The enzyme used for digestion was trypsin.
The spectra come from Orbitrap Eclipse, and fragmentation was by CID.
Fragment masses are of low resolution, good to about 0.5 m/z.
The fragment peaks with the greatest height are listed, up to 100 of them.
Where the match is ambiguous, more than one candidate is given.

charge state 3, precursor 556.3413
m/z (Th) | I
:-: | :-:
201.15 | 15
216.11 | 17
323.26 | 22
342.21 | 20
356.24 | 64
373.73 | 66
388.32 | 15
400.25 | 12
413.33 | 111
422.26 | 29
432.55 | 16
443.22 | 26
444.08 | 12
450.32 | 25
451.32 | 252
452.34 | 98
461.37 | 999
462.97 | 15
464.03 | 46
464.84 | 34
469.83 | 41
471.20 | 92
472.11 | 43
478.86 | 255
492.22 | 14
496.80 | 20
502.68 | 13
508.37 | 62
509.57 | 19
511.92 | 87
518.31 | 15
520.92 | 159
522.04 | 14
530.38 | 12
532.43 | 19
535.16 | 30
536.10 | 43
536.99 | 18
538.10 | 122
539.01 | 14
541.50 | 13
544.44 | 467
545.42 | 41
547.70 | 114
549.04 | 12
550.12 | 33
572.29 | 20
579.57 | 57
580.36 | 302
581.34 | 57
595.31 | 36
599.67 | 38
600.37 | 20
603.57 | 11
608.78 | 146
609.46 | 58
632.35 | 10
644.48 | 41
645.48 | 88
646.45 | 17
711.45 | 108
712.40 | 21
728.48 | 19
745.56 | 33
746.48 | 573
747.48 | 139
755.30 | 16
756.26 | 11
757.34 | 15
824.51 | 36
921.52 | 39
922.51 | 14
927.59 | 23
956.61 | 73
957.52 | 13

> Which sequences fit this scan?
[TMTpro]-NLLTPLMEK[TMTpro] (0.99)

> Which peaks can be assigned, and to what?
356.24: y3^2, 373.73: b4^2, 422.26: b5^2, 451.32: y1, 452.34: y1 13C, 461.37: y5^2, 469.83: b6-18^2, 478.86: b6^2, 511.92: y6^2, 544.44: b7^2, 580.36: y2, 581.34: y2 13C, 608.78: b8^2, 645.48: b3, 646.45: b3 13C, 711.45: y3, 712.40: y3 13C, 746.48: b4, 747.48: b4 13C, 824.51: y4, 921.52: y5, 922.51: y5 13C, 956.61: b6, 957.52: b6 13C

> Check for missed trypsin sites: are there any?
No site was missed.